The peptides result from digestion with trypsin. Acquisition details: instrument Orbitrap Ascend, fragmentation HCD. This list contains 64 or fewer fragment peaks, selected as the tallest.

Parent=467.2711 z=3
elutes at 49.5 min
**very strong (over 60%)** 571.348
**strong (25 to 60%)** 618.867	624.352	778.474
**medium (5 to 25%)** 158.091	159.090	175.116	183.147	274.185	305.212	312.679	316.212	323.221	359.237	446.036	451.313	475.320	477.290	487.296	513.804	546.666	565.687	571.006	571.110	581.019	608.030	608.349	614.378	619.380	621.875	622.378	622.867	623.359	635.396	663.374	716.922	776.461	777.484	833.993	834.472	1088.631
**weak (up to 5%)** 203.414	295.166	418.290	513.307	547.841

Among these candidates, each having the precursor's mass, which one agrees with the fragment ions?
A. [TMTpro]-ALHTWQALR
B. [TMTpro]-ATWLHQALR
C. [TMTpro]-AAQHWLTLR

Pick B, [TMTpro]-ATWLHQALR.

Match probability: 99%
Fragment matches: 175.12 [y1] | 359.24 [y3] | 487.30 [y4] | 624.35 [y5] | 312.68 [y5 2+] | 477.29 [b2] | 663.37 [b3] | 776.46 [b4] | 158.09 [y1-NH3] | 159.09 [immonium W] | 305.21 [whole tag]